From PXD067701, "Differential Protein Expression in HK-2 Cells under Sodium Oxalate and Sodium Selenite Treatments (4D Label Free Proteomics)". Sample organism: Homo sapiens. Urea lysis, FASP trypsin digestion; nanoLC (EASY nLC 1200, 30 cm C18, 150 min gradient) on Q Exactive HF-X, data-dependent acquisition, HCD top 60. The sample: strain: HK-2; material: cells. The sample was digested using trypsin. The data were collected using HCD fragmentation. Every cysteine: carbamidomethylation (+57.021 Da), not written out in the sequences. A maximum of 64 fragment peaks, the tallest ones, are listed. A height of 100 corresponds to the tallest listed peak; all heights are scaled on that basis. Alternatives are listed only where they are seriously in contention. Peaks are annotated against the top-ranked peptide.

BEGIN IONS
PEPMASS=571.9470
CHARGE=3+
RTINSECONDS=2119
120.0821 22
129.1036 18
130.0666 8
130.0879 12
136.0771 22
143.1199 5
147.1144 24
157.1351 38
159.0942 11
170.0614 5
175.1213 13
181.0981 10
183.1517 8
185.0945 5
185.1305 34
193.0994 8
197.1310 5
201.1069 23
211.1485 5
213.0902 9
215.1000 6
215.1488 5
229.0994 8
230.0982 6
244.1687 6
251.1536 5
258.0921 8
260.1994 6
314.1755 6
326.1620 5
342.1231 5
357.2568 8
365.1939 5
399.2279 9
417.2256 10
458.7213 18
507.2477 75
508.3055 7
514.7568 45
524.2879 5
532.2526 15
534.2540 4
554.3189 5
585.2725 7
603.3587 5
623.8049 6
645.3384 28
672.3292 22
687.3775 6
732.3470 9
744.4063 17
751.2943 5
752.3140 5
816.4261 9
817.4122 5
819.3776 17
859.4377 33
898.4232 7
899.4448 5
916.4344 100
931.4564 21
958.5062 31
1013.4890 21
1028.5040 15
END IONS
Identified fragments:
175.1213,y1 +R
508.3055,y4 +HPV
623.8049,y10++
672.3292,y11++ +P
183.1517,a2
120.0821,imm F
136.0771,imm Y
Hits:
1) IPCPPFYESDHPVR (tentative)